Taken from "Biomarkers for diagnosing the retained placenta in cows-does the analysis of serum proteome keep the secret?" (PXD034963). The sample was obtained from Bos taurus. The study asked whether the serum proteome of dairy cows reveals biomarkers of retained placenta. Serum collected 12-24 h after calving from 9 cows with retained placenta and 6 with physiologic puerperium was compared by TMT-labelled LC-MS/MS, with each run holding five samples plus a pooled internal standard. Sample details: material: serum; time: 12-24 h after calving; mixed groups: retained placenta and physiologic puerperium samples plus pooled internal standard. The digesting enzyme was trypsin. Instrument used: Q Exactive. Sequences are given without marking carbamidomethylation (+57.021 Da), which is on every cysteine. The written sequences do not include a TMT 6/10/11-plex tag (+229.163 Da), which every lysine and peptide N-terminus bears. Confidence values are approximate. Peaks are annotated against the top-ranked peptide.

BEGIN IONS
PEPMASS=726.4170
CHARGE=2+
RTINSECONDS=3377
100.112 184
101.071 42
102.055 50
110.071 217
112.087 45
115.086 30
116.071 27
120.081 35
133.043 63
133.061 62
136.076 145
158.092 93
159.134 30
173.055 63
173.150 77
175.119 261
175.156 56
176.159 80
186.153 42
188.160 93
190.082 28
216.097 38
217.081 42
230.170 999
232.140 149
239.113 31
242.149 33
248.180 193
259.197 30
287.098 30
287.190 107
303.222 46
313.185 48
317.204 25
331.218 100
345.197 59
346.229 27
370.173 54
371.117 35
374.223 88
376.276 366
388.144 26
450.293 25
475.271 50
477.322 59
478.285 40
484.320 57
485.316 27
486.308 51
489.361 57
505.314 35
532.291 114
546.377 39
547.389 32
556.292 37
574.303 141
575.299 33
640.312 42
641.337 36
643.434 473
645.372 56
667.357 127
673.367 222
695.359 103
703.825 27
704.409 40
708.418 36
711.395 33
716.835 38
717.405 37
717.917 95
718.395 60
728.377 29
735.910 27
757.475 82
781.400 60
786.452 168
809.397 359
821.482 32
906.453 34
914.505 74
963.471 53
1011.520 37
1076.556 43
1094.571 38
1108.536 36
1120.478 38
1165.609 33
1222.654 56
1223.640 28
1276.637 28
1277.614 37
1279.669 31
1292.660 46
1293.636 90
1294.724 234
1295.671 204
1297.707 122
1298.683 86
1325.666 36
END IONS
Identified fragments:
y1 +K	376.276
y2 +L	489.361
y3 +G	546.377
y4 +P	643.434
y5 +N	757.475
b1 +G	287.190
b2 +S	374.223
b3 +T	475.271
b4 +G	532.291
b5 +Y	695.359
b6 +N	809.397
b7 +P	906.453
b8 +G	963.471
b9 +L	1076.556
a1	259.197
a2	346.229
a5	667.357
a6	781.400
parent-H2O++	717.405
Imm-Y	136.076
tag ion	230.170
Suggested sequence: GSTGYNPGLK - 0.99
Modifications: only the fixed ones
Molecular formula: C59[13C]8H108N14[15N]2O19
Explained intensity: 39%
Measured neutral mass: 1450.819 Da